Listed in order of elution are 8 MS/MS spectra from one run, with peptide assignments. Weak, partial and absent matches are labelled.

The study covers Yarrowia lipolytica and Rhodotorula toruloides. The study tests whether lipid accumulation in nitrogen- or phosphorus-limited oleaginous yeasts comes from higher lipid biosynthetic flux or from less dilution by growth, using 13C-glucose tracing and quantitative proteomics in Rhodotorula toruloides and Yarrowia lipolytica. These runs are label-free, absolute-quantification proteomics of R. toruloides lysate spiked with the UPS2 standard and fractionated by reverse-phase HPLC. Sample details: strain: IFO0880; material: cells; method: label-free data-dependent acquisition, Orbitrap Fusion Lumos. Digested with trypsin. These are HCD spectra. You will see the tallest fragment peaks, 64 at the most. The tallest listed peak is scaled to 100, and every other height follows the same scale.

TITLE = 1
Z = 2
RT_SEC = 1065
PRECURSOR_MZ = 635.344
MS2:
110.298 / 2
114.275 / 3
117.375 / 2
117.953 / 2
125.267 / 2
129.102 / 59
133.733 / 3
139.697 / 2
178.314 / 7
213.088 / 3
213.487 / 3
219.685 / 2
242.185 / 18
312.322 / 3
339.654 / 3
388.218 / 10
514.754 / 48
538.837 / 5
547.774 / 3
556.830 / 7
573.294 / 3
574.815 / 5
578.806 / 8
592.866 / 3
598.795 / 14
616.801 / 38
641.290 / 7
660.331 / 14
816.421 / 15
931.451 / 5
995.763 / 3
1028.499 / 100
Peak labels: 129.10 is y1-H2O, 213.09 is internal PD, 242.19 is b2, 388.22 is y4, 514.75 is y11^2, 573.29 is y6, 578.81 is y12^2, 660.33 is y7, 816.42 is y9, 931.45 is y10, 1028.50 is y11
Leading candidate: LKPDGVSGQPSGK
Confidence: secure, 99%
Could also be: none
Measured neutral mass: 1268.673 Da

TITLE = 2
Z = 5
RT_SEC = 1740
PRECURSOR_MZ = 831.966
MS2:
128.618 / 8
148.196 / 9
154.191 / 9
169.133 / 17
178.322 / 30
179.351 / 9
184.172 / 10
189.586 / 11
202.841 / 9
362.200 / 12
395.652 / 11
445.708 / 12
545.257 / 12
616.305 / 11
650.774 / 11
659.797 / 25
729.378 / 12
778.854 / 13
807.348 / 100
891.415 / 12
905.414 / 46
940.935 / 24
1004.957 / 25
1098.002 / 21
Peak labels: -
Leading candidate: no reliable match
Measured neutral mass: 4154.794 Da

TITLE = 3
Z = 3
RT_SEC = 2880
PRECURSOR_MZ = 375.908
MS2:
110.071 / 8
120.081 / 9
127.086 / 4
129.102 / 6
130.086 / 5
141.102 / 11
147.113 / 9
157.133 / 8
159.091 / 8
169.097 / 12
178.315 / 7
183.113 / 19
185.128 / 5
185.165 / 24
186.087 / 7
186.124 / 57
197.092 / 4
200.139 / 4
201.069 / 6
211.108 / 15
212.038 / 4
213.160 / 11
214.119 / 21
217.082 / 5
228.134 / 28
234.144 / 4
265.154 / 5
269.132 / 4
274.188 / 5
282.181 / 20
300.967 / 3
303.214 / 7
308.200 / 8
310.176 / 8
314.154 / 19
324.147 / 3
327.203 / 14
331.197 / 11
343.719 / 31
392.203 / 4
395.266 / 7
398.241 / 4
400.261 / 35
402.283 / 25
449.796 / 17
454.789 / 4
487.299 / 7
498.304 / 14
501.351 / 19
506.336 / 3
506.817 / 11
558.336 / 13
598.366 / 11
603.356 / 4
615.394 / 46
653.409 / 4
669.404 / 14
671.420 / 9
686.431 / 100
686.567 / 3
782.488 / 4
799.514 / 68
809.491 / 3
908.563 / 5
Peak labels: 129.10 is y1-H2O, 130.09 is y1-NH3, 147.11 is y1, 157.13 is internal LA-CO, 185.13 is internal LA, 185.17 is internal VL-CO, 186.09 is internal AN, 186.12 is internal NV-CO, 200.14 is a2, 211.11 is b2-NH3, 213.16 is internal VL, 214.12 is internal NV, 228.13 is b2, 303.21 is y2, 308.20 is y5^2, 310.18 is b3-NH3, 327.20 is b3, 343.72 is y6^2, 398.24 is internal NVLA, 400.26 is y7^2, 402.28 is y3, 449.80 is y8^2, 498.30 is y9-NH3^2, 501.35 is y4, 506.82 is y9^2, 598.37 is y5-NH3, 615.39 is y5, 669.40 is y6-NH3, 686.43 is y6, 782.49 is y7-NH3, 799.51 is y7
Leading candidate: LNVLANVVRK
Confidence: probable, 90%
Could also be: none
Measured neutral mass: 1124.702 Da

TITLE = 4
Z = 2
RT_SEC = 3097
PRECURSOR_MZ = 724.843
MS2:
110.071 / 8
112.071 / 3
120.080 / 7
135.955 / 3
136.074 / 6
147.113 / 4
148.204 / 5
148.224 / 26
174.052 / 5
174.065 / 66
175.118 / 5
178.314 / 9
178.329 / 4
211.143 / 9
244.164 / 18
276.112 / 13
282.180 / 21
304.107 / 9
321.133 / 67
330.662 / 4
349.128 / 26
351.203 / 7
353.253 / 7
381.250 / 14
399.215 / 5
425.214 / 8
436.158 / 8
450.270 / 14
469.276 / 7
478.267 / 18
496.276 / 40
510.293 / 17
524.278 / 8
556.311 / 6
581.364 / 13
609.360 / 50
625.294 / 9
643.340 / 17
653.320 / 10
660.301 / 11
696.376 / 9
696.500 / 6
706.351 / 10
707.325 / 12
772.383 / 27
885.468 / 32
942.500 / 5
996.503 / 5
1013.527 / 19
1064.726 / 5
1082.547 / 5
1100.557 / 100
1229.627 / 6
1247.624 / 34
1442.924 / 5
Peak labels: -
Leading candidate: no confident match
Measured neutral mass: 1447.671 Da

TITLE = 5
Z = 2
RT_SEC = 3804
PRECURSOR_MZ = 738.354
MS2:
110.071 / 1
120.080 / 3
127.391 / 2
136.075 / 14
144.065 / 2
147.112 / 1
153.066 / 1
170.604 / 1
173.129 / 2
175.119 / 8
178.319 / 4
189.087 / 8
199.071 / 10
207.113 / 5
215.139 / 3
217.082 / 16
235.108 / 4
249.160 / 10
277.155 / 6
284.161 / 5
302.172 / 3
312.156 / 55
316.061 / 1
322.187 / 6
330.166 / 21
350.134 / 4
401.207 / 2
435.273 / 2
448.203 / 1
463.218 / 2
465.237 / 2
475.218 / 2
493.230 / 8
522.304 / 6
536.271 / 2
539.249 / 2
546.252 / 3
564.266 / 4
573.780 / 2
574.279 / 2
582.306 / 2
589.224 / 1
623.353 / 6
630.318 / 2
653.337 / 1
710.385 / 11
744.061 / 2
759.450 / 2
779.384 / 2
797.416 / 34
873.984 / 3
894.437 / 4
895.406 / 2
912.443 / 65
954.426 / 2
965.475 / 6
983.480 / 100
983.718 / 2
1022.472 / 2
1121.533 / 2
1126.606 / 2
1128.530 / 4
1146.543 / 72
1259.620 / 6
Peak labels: 120.08 is Imm-F, 136.08 is Imm-Y, 175.12 is y1, 189.09 is a2, 199.07 is b2-H2O, 207.11 is internal YA-CO, 215.14 is internal TL, 217.08 is b2, 235.11 is internal YA, 249.16 is internal LY-CO, 277.16 is internal LY, 302.17 is a3, 312.16 is b3-H2O, 322.19 is y2, 330.17 is b3, 350.13 is internal YAD, 435.27 is y3, 463.22 is internal LYAD, 465.24 is a4, 475.22 is b4-H2O, 493.23 is b4, 522.30 is y4, 536.27 is a5, 546.25 is b5-H2O, 564.27 is b5, 573.78 is y10^2, 574.28 is y10^2 M+1, 623.35 is y5, 630.32 is y11^2, 710.39 is y6, 797.42 is y7, 894.44 is y8-H2O, 912.44 is y8, 965.48 is y9-H2O, 983.48 is y9, 1128.53 is y10-H2O, 1146.54 is y10, 1259.62 is y11
Leading candidate: DTLYADSSTSLFR
Confidence: probable, 95%
Could also be: none
Measured neutral mass: 1474.693 Da

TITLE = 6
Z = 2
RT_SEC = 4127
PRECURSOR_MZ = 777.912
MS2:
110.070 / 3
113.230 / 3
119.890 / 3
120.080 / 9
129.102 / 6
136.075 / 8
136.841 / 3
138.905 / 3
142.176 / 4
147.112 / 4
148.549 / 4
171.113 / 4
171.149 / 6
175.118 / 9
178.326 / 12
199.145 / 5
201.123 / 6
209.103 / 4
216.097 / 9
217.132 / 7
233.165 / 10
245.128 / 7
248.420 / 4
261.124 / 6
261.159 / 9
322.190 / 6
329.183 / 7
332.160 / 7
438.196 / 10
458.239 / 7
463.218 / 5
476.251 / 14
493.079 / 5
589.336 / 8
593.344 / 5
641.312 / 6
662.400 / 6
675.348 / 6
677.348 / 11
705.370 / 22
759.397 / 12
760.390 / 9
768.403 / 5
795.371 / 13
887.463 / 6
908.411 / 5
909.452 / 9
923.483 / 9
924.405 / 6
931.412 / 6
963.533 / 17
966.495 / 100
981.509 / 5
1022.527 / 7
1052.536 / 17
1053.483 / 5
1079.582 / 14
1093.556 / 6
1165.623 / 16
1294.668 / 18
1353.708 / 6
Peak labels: 120.08 is Imm-F, 136.08 is Imm-Y, 175.12 is y1, 233.17 is a2, 261.16 is b2, 329.18 is internal SQL, 458.24 is b4-H2O, 463.22 is internal PTTY, 476.25 is b4, 589.34 is b5, 768.40 is y6, 966.50 is y8, 1079.58 is y9, 1294.67 is y11
Leading candidate: LFSQLPTTYTDLR
Confidence: favoured, 75%
Could also be: something unlisted (outside chance, 25%)
Measured neutral mass: 1553.809 Da

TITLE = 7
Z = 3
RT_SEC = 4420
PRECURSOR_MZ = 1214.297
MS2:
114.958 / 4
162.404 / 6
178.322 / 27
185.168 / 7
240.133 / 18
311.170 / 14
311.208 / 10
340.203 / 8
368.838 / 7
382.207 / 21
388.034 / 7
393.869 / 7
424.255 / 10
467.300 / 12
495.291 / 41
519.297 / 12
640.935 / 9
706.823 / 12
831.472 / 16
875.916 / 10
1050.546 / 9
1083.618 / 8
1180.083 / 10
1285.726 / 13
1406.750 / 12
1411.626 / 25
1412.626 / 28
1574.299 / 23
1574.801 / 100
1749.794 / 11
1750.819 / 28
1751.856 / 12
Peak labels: 240.13 is b3, 311.17 is b4, 382.21 is b5, 424.26 is internal PAAAL, 467.30 is a6, 495.29 is b6, 831.47 is b10, 1411.63 is y12, 1412.63 is y12 M+1
Leading candidate: APAAALPPAAPAVVSPPVAATAPAAVPEEGNIEEMHAR
Confidence: uncertain, 60%
Could also be: something unlisted (uncertain, 40%)
Measured neutral mass: 3639.869 Da

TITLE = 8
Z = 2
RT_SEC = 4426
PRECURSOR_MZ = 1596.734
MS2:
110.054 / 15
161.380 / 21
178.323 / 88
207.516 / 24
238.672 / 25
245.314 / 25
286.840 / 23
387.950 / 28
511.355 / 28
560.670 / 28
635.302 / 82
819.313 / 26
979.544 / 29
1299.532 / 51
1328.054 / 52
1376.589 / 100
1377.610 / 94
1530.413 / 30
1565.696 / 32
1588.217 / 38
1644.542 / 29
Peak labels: 635.30 is y5, 979.54 is b12, 1376.59 is y14, 1588.22 is precursor-NH3^2
Leading candidate: ALLAGLGPGATGASSSGEMSTPGTGGAGEDPFDEK
Confidence: uncertain, 60%
Could also be: something unlisted (uncertain, 40%)
Measured neutral mass: 3191.453 Da